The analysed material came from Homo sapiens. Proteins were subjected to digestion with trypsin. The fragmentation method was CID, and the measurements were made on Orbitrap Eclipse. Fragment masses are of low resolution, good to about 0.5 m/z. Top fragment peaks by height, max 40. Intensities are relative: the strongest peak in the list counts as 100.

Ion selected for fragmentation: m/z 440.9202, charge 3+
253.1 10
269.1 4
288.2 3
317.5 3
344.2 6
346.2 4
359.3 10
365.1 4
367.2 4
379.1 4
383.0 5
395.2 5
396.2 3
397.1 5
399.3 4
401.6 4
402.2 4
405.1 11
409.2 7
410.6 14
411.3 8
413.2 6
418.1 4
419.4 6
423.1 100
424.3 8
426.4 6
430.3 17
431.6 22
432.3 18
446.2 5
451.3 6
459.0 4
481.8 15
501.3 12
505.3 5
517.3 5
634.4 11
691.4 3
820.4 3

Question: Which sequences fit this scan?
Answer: {"(+304.21)-SLEGEAAALR": "99%"}

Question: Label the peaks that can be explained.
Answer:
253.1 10 n/a
269.1 4 n/a
288.2 3 y2
317.5 3 n/a
344.2 6 y7++
346.2 4 n/a
359.3 10 y3
365.1 4 n/a
367.2 4 n/a
379.1 4 n/a
383.0 5 n/a
395.2 5 n/a
396.2 3 n/a
397.1 5 n/a
399.3 4 n/a
401.6 4 n/a
402.2 4 n/a
405.1 11 n/a
409.2 7 n/a
410.6 14 b5++
411.3 8 n/a
413.2 6 n/a
418.1 4 n/a
419.4 6 n/a
423.1 100 n/a
424.3 8 n/a
426.4 6 n/a
430.3 17 y4
431.6 22 n/a
432.3 18 n/a
446.2 5 b6++
451.3 6 n/a
459.0 4 n/a
481.8 15 b7++
501.3 12 y5
505.3 5 b2
517.3 5 b8++
634.4 11 b3
691.4 3 b4
820.4 3 b5

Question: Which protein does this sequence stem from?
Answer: Neurofilament heavy polypeptide (NEFH, P12036), residues 124 to 133.

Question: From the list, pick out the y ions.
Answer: y2, y3, y4, y5 and y7.

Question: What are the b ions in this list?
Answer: b2, b3, b4, b5, b6, b7 and b8.